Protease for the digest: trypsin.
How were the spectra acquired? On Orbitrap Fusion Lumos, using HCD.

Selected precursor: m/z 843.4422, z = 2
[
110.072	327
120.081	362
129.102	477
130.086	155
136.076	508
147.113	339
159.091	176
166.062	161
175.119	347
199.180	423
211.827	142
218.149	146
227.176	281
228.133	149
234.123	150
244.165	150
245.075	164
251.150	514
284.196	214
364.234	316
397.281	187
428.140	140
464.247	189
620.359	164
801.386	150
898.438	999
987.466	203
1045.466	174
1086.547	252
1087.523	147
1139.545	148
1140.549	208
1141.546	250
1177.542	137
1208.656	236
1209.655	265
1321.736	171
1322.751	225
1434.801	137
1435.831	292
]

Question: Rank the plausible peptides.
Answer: LILGLMM(+15.99)PPAHYDAK
ID confidence: 90%
Other possibilities: LILGLM(+15.99)MPPAHYDAK (5%)

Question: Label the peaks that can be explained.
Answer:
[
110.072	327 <immonium H>
120.081	362 <?>
129.102	477 <y1-18>
130.086	155 <y1-17>
136.076	508 <immonium Y>
147.113	339 <y1>
159.091	176 <?>
166.062	161 <?>
175.119	347 <?>
199.180	423 <a2>
211.827	142 <?>
218.149	146 <y2>
227.176	281 <b2>
228.133	149 <?>
234.123	150 <?>
244.165	150 <?>
245.075	164 <?>
251.150	514 <?>
284.196	214 <internal ILG>
364.234	316 <?>
397.281	187 <b4>
428.140	140 <?>
464.247	189 <?>
620.359	164 <?>
801.386	150 <y7>
898.438	999 <y8>
987.466	203 <?>
1045.466	174 <y9>
1086.547	252 <?>
1087.523	147 <?>
1139.545	148 <?>
1140.549	208 <?>
1141.546	250 <?>
1177.542	137 <?>
1208.656	236 <?>
1209.655	265 <?>
1321.736	171 <?>
1322.751	225 <?>
1434.801	137 <?>
1435.831	292 <?>
]

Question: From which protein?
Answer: Annexin A6 (ANXA6, P08133), residues 428 to 442.